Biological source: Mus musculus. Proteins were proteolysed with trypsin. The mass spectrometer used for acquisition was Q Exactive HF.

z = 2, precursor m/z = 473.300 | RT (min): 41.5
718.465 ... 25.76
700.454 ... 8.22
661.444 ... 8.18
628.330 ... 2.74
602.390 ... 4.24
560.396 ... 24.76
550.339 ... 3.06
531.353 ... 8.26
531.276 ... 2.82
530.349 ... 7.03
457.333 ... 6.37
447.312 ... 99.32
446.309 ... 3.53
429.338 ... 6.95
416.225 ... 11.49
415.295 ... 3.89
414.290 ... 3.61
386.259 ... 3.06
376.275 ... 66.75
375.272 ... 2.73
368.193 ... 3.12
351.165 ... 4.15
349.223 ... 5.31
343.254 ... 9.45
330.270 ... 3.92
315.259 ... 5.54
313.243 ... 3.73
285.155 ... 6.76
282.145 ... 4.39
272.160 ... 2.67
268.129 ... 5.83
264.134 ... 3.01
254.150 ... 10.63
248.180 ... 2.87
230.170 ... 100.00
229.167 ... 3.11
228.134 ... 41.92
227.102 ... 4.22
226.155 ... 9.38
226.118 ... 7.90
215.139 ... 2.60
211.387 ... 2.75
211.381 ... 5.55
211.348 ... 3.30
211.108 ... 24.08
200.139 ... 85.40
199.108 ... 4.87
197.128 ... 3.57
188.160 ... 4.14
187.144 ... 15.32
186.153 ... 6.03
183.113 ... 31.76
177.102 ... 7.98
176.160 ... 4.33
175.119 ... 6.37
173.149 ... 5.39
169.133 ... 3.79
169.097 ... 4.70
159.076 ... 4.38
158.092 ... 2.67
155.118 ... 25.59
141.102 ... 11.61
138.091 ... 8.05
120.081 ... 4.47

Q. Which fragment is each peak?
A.
230.170  cleaved tag
447.312  y2
200.139  a2
376.275  y1
228.134  b2
718.465  y5
560.396  y3
211.108  b2-NH3
187.144  internal TI-CO
254.150  internal LGT-H2O
700.454  y5-H2O
661.444  y4
285.155  b3
268.129  b3-NH3
159.076  internal GT
197.128  internal TI-H2O
368.193  b4-H2O
272.160  internal LGT
215.139  internal TI

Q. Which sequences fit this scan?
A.
1) NLGTIAK[+229.1629]: confident

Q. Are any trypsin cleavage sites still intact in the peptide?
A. No missed cleavages.

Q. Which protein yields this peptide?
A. Heat shock protein HSP 90-alpha (Hsp90aa1, P07901), residues 106 to 112; it is shared, with other genes numbering 2.

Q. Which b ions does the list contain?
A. b2 and b3.

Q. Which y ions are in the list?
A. y1, y2, y3, y4 and y5.